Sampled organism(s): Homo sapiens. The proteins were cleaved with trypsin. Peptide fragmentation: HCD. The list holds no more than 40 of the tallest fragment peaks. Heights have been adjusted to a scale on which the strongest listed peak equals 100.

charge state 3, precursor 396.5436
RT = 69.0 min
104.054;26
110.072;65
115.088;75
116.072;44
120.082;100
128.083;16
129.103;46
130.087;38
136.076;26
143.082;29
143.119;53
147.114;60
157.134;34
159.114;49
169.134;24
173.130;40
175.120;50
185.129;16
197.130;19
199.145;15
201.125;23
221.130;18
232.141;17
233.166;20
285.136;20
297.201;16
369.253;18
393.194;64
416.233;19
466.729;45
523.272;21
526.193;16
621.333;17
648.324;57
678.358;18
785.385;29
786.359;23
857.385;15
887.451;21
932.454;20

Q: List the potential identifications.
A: AAIFHSDDALK
Match probability: 99%

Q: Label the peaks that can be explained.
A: 147.114 y1; 648.324 y6; 785.385 y7; 393.194 y7^2; 932.454 y8; 466.729 y8^2; 523.272 y9^2; 143.082 b2; 857.385 b8; 129.103 y1-H2O; 130.087 y1-NH3; 115.088 a2; 157.134 internal AI-CO; 185.129 internal AI; 285.136 internal FH; 110.072 H immonium; 120.082 F immonium

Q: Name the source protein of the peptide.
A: Solute carrier family 12 member 6 (SLC12A6, Q9UHW9), residues 299 to 309.

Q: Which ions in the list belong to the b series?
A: b2 and b8.

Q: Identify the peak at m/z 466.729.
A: The peak at m/z 466.729 is y8^2: the last 8 residues (FHSDDALK), charge 2+.